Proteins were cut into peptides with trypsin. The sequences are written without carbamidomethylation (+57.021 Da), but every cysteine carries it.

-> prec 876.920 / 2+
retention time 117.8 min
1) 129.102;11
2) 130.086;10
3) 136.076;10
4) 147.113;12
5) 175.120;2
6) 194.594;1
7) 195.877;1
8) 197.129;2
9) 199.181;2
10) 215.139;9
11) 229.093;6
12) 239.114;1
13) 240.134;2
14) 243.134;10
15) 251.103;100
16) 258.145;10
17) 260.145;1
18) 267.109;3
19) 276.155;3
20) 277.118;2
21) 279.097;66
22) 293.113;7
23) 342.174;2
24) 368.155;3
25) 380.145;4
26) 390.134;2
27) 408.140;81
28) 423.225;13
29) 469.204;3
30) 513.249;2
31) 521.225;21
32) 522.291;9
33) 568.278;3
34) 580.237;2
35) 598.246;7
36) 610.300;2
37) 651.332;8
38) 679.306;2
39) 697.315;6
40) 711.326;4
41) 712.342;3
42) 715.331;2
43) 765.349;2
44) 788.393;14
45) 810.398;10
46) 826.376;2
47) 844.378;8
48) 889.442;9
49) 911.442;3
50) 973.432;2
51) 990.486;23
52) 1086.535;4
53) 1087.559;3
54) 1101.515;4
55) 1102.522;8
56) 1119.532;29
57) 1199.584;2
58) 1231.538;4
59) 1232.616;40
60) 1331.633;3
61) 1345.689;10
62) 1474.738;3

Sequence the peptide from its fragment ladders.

For precursor m/z 876.920 and charge 2+: neutral mass 1751.825 Da.

The y ladder begins at 19.018 (water plus a proton) and is read from the C-terminus:
y1 147.113: +128.095 = K
y2 276.155: +129.042 = E
y3 423.225: +147.070 = F
y4 522.291: +99.066 = V
y5 651.332: +129.041 = E
y6 788.393: +137.061 = H
y7 889.442: +101.049 = T
y8 990.486: +101.044 = T
y9 1119.532: +129.046 = E
y10 1232.616: +113.084 = L/I
y11 1345.689: +113.073 = L/I
y12 1474.738: +129.049 = E
Intact peptide (MH+) less the final y ion: 278.09 = a gap consistent with D + Y, or F + M, or M + M(+15.99)

Take a proton (1.007) as the start and read the b series from the N-terminus:
b2 279.097: +278.090 = a gap consistent with D + Y, or F + M, or M + M(+15.99)
b3 408.140: +129.043 = E
b4 521.225: +113.085 = L/I
b ion 1231.538: +710.313 = an unresolved gap

These singly charged ions give only part of the sequence: [278.090 Da]ELLETTHEVFEK. Leu and Ile weigh the same, so both are written L.

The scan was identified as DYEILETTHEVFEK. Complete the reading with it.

DY weighs 278.090, for the gap of 278.090.
Calculated mass 1751.825 Da; observed 1751.825 Da.

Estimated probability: 99%
Annotated peaks: a2 at 251.103, b3 at 408.140, b2 at 279.097, y10 at 1232.616, y9 at 1119.532, y8 at 990.486, b4 at 521.225, y6 at 788.393, y3 at 423.225, y1 at 147.113, y1-H2O at 129.102, int. EI at 243.134, imm Y at 136.076, y1-NH3 at 130.086, y13-H2O++ at 810.398, y2-H2O at 258.145, y11 at 1345.689, y7 at 889.442, y4 at 522.291, int. EI-CO at 215.139, y5 at 651.332, int. YE at 293.113, b10 at 1231.538, y9-H2O at 1101.515, a3 at 380.145, int. ETTH at 469.204, y2 at 276.155, y12 at 1474.738, int. HE at 267.109, int. THE at 368.155, int. HEVF at 513.249, b3-H2O at 390.134, int. FE at 277.118, int. TH at 239.114